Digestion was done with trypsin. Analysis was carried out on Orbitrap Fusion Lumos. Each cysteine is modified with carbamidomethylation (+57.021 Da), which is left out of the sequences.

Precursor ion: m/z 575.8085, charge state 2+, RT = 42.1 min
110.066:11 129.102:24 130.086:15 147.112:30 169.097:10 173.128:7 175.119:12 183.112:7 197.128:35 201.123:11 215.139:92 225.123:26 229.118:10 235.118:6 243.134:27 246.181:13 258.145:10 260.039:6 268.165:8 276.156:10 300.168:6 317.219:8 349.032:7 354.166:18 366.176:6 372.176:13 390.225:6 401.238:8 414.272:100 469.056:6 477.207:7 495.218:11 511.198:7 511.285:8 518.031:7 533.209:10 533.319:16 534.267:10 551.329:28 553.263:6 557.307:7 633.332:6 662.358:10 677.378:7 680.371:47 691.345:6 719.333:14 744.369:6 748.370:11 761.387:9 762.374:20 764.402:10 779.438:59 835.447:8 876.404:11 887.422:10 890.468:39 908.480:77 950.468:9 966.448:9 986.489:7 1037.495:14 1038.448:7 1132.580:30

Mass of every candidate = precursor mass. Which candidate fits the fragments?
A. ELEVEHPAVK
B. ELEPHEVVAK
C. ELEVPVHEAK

A fits best. Matched b and y fragment ions: 12 for A, 8 for B and 8 for C.

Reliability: 99%
Assigned peaks: 129.102 y1-H2O, 130.086 y1-NH3, 147.112 y1, 169.097 internal-PA, 201.123 internal-EV-CO, 215.139 a2, 225.123 b2-H2O, 229.118 internal-EV, 235.118 internal-HP, 243.134 b2, 246.181 y2, 268.165 internal-PAV, 317.219 y3, 354.166 b3-H2O, 366.176 internal-VEH, 372.176 b3, 390.225 y7²⁺, 414.272 y4, 495.218 internal-EVEH, 511.285 y9²⁺, 551.329 y5, 662.358 y6-H2O, 680.371 y6, 719.333 b6-H2O, 779.438 y7, 887.422 b8-H2O, 890.468 y8-H2O, 908.480 y8, 986.489 b9-H2O